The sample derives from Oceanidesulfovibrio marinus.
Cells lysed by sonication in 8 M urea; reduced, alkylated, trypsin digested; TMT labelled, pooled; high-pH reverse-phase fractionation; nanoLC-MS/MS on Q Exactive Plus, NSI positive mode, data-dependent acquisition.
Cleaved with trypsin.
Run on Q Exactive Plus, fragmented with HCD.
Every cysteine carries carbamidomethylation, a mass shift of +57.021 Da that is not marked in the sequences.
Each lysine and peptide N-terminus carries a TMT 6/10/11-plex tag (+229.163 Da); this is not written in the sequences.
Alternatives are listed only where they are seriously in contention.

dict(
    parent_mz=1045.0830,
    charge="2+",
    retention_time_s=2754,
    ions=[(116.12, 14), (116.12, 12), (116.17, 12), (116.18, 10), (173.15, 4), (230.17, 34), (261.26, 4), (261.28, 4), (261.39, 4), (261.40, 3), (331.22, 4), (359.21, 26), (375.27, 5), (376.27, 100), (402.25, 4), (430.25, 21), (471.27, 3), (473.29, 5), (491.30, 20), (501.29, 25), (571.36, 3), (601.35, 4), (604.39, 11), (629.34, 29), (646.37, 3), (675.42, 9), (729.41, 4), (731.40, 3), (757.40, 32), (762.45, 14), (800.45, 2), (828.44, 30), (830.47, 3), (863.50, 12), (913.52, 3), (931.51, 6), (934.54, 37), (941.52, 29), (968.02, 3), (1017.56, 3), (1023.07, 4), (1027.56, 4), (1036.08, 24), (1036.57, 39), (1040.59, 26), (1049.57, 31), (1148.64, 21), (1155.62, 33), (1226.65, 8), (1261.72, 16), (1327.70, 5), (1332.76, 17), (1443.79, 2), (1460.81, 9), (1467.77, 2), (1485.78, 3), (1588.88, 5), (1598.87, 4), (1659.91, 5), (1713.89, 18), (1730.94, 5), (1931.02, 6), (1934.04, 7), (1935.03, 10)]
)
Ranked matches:
* EAAQQALVDATSALDK - 99%
PTMs: only the fixed ones
Elemental formula: C84[13C]8H155N21[15N]2O31
Mass error: +2.2 ppm
Cleavages seen: 15 of 15
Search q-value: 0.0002
Protein's organism: Oceanidesulfovibrio marinus
Precursor neutral mass: 2088.151 Da
Residues the ladder does not order: none
Assigned peaks: [(230.17, "tag ion"), (331.22, "a1"), (359.21, "b1"), (376.27, "y1"), (402.25, "a2"), (430.25, "b2"), (473.29, "a3"), (491.30, "y2"), (501.29, "b3"), (601.35, "a4"), (604.39, "y3"), (629.34, "b4"), (675.42, "y4"), (729.41, "a5"), (757.40, "b5"), (762.45, "y5"), (800.45, "a6"), (828.44, "b6"), (830.47, "y14++"), (863.50, "y6"), (934.54, "y7"), (941.52, "b7"), (1036.08, "parent-H2O++"), (1036.57, "parent-NH3++"), (1040.59, "b8"), (1049.57, "y8"), (1148.64, "y9"), (1155.62, "b9"), (1226.65, "b10"), (1261.72, "y10"), (1327.70, "b11"), (1332.76, "y11"), (1443.79, "y12-NH3"), (1460.81, "y12"), (1467.77, "b13-H2O"), (1485.78, "b13"), (1588.88, "y13"), (1598.87, "b14"), (1659.91, "y14"), (1713.89, "b15"), (1730.94, "y15")]